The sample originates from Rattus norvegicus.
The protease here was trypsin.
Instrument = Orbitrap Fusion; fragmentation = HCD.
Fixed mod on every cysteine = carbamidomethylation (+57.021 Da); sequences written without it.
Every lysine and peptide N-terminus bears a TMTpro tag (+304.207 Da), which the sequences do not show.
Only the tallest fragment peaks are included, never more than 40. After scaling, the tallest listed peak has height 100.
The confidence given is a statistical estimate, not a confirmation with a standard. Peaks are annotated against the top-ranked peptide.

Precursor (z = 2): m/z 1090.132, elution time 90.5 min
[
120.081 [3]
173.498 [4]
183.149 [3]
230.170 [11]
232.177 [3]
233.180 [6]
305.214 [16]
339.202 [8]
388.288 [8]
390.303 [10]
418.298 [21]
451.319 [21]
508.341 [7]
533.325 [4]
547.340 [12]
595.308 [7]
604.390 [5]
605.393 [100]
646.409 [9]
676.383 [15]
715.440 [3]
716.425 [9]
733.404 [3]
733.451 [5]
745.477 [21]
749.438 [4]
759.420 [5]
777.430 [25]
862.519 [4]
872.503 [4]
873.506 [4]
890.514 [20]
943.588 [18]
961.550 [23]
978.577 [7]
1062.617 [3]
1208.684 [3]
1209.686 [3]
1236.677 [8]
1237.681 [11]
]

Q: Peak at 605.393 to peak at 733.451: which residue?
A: The two peaks differ by 128.058; this matches glutamine (Q), residue mass 128.059.

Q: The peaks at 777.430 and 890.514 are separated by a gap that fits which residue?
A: The two peaks differ by 113.084; this matches leucine or isoleucine (L/I), residue mass 113.084.

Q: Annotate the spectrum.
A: 451.319 (y1) | 508.341 (y2) | 605.393 (y3) | 733.451 (y4) | 943.588 (y6) | 418.298 (b1) | 547.340 (b2) | 676.383 (b3) | 777.430 (b4) | 890.514 (b5) | 961.550 (b6) | 1236.677 (b8) | 715.440 (y4-H2O) | 716.425 (y4-NH3) | 759.420 (b4-H2O) | 872.503 (b5-H2O) | 390.303 (a1) | 749.438 (a4) | 862.519 (a5) | 1208.684 (a8) | 339.202 (internal-PLQ) | 120.081 (immonium F) | 305.214 (tag ion) | 873.506 (b5-H2O isotope) | 1209.686 (a8 isotope) | 1237.681 (b8 isotope)

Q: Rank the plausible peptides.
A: LEETLAQFPLQPGK
Reliability: 99%